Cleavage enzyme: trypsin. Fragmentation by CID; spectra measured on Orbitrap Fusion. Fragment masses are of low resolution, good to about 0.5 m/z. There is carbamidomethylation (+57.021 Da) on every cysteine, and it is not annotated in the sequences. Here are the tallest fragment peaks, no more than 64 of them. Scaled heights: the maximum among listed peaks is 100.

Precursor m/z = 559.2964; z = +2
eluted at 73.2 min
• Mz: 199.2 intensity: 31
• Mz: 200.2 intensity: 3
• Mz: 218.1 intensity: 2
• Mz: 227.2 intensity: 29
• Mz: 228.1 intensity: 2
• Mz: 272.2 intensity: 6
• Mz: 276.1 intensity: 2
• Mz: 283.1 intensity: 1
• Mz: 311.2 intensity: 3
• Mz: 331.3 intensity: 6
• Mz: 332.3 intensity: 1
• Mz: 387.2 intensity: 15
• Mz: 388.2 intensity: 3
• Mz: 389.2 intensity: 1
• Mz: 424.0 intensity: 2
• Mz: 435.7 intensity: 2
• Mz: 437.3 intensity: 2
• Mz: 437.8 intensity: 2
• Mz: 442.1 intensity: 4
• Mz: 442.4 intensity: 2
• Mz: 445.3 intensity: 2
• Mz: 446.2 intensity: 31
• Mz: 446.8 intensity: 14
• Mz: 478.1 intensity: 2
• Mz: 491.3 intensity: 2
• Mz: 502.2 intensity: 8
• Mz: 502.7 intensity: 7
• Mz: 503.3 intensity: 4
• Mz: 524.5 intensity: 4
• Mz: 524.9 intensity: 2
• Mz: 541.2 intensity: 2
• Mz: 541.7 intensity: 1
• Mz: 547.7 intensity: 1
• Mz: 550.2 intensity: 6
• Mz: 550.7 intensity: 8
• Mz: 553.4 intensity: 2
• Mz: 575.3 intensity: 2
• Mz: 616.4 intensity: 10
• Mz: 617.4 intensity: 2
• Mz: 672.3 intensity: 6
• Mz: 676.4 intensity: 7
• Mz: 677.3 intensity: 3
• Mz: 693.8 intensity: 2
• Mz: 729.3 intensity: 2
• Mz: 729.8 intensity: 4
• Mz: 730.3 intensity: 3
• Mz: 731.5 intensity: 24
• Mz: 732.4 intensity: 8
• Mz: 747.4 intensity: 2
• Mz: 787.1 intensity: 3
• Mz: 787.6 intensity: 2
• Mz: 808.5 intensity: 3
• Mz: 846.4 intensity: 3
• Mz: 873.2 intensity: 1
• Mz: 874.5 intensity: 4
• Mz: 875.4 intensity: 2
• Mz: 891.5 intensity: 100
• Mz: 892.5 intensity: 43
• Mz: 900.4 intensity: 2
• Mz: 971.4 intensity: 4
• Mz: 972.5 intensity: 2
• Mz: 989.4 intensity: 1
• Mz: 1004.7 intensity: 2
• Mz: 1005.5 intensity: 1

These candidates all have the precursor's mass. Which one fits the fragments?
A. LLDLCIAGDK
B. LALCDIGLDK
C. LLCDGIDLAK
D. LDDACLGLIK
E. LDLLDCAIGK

(C)

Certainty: almost certain
Peak labels:
199.2 a2
218.1 y2
227.2 b2
331.3 y3
387.2 b3
388.2 b3 isotope
446.2 y4
502.2 b4
502.7 y9 2+
616.4 y6
617.4 y6 isotope
672.3 b6
731.5 y7
732.4 y7 isotope
874.5 y8-NH3
875.4 y8-NH3 isotope
891.5 y8
892.5 y8 isotope
900.4 b8
971.4 b9
972.5 b9 isotope